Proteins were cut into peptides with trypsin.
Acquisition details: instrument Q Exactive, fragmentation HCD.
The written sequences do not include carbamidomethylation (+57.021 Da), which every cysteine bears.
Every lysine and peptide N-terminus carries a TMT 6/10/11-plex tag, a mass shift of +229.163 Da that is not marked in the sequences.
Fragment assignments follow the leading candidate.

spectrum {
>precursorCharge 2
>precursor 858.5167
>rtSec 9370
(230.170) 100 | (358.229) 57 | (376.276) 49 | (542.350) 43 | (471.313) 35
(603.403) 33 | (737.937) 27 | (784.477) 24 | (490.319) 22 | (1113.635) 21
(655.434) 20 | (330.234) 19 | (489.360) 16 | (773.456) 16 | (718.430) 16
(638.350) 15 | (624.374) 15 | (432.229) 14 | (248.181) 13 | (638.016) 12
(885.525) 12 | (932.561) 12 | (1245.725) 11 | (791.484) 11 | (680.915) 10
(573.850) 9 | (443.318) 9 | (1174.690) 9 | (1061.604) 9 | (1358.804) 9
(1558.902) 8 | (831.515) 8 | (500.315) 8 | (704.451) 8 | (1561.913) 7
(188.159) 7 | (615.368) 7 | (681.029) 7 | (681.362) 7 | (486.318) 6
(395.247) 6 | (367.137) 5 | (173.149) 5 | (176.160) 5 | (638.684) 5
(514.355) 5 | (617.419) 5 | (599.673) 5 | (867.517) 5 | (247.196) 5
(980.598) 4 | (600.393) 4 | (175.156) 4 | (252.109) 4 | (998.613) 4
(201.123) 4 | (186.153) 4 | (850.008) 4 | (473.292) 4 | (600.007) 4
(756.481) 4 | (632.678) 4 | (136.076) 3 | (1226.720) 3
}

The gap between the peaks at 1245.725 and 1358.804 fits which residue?
Difference 113.079, in line with leucine or isoleucine (L/I) (residue mass 113.084).

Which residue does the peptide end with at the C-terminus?
Lysine (K)

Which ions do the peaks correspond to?
mz,ion
376.276,y1+
490.319,y2+
603.403,y3+
718.430,y4+
831.515,y5+
932.561,y6+
1061.604,y7+
1174.690,y8+
1245.725,y9+
1358.804,y10+
358.229,b1+
471.313,b2+
542.350,b3+
655.434,b4+
784.477,b5+
885.525,b6+
998.613,b7+
1113.635,b8+
1226.720,b9+
473.292,y2-NH3+
867.517,b6-H2O+
980.598,b7-H2O+
330.234,a1+
443.318,a2+
514.355,a3+
756.481,a5+
850.008,precursor-NH3++
230.170,tag ion

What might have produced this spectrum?
QLALETIDINK
Match confidence: near certain, 99%

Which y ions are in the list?
y1, y2, y3, y4, y5, y6, y7, y8, y9 and y10.

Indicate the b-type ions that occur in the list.
b1, b2, b3, b4, b5, b6, b7, b8 and b9.

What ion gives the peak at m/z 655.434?
At m/z 655.434 the ion is b4+, which denotes the first 4 residues (QLAL), charge 1+.

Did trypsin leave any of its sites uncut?
None.